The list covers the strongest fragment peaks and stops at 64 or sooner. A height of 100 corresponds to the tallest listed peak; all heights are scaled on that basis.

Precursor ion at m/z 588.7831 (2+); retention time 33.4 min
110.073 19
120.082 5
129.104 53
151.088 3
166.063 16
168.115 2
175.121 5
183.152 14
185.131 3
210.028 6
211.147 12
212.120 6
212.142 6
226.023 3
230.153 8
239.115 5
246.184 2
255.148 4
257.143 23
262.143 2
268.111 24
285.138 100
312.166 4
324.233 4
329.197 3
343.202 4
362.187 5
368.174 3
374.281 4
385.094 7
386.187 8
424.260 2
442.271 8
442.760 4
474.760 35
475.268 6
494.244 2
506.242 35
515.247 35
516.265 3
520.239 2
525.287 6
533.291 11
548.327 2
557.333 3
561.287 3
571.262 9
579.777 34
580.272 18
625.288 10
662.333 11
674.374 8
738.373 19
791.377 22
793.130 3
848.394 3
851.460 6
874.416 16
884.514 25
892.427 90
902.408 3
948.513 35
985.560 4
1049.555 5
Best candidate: FHTEEGFGPR (secure, 99%)
Monoisotopic mass: 1175.5360 Da; Explained intensity: 54%; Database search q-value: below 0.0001; Neutral mass: 1175.552 Da
Ions assigned: 110.073 immonium H | 120.082 immonium F | 175.121 y1 | 239.115 internal HT | 255.148 y2-NH3 | 257.143 a2 | 285.138 b2 | 329.197 y3 | 368.174 b3-H2O | 386.187 b3 | 506.242 y9-H2O 2+ | 515.247 y9 2+ | 516.265 y5-NH3 | 533.291 y5 | 579.777 precursor-H2O 2+ | 580.272 precursor-NH3 2+ | 662.333 y6 | 791.377 y7 | 874.416 y8-H2O | 892.427 y8

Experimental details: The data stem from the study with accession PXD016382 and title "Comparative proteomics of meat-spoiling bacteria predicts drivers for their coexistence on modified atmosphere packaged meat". Sample conditions: material: bacterial cells; medium: meat simulation medium; time: exponential growth phase. Protease for the digest: trypsin. Fragmentation: HCD; instrument: Q Exactive HF-X.